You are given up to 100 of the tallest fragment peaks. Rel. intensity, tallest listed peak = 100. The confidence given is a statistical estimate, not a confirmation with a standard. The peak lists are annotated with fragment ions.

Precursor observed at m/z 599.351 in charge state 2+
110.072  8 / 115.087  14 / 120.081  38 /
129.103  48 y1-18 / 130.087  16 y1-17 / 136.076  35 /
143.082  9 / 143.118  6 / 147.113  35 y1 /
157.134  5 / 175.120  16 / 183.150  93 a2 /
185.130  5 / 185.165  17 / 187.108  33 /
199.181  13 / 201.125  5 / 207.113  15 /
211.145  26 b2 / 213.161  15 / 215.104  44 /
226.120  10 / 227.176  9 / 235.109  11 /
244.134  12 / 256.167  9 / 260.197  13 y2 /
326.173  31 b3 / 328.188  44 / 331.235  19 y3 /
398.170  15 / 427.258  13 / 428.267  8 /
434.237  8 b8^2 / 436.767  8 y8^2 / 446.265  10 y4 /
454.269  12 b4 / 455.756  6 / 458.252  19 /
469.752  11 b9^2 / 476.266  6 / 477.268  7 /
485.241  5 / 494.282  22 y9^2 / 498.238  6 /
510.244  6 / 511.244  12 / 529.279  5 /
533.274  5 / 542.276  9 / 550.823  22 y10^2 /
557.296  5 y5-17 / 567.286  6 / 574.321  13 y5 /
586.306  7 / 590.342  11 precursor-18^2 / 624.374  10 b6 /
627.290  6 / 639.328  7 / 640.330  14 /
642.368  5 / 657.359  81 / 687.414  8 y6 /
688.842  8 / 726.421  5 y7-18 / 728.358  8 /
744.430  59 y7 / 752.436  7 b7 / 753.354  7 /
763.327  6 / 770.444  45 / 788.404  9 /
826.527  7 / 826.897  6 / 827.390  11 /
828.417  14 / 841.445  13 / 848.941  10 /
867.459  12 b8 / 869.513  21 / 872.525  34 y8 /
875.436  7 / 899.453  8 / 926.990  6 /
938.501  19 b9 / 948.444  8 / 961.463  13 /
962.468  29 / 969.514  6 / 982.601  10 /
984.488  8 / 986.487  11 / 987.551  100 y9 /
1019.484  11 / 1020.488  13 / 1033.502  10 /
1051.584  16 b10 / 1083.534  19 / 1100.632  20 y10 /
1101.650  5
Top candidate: PIDKGIQDALK
Confidence: 0.99
Formula: C53H92N14O17; Monoisotopic mass: 1196.6765 Da; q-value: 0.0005; Source protein: Elongation factor G (fusA, Q72CI3); Position in protein: 540-550; Taxon: Nitratidesulfovibrio vulgaris; Residues the ladder does not order: none

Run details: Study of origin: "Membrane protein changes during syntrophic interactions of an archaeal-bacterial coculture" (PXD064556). Organisms in this study: Nitratidesulfovibrio vulgaris str. Hildenborough and Methanococcus maripaludis S2. Experimental condition: material: whole cells; medium: CCMA medium, anaerobic, 37 °C; time: stationary phase. Digestion enzyme: trypsin. Instrument: Orbitrap Exploris 480; fragmentation: HCD.